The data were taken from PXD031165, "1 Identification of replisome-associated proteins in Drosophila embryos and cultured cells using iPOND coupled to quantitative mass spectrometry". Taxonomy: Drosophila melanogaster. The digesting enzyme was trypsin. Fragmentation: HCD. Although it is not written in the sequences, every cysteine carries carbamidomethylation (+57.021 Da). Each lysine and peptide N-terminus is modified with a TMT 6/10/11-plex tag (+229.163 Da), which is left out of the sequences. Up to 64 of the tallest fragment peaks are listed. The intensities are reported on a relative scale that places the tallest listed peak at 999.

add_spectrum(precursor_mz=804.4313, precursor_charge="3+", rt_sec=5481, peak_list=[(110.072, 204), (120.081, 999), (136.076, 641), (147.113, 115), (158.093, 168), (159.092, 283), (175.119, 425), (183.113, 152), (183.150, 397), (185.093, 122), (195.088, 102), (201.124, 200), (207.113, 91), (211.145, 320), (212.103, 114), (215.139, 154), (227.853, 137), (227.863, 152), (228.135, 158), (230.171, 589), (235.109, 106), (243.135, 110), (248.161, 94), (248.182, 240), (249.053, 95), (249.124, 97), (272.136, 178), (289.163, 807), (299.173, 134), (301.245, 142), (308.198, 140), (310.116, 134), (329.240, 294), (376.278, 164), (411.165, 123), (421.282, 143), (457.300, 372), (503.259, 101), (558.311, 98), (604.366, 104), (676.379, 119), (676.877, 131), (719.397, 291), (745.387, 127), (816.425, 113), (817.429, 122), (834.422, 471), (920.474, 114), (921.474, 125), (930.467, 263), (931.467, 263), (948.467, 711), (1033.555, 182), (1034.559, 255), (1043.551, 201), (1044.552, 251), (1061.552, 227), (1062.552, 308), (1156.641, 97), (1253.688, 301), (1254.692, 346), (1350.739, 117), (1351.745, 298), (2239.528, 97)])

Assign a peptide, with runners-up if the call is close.
VQFDDNLPPILNALEVDNR, firm, 99%

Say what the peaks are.
y1 +R at 175.119; y2 +N at 289.163; y4 +VD at 503.259; y6 +LE at 745.387; y7 +A at 816.425; y8 +N at 930.467; y9 +L at 1043.551; y10 +I at 1156.641; y11 +P at 1253.688; y12 +P at 1350.739; b1 +V at 329.240; b2 +Q at 457.300; b3 +F at 604.366; b4 +D at 719.397; b5 +D at 834.422; b6 +N at 948.467; b7 +L at 1061.552; y1-NH3 at 158.093; y2-NH3 at 272.136; a1 at 301.245; a6 at 920.474; a7 at 1033.555; internal LP-CO at 183.150; internal LP at 211.145; internal LE-CO at 215.139; internal NL at 228.135; internal LE at 243.135; internal LNA at 299.173; internal LPP at 308.198; internal LPPI at 421.282; imm(F) at 120.081; whole tag at 230.171; a6 isotope at 921.474; y8 isotope at 931.467; y9 isotope at 1044.552; y11 isotope at 1254.692

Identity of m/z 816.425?
Identity of m/z 816.425: y7 - the last 7 residues (ALEVDNR), charge 1+.

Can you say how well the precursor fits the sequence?
Since the calculated m/z is 804.4305, the error works out to +1.1 ppm.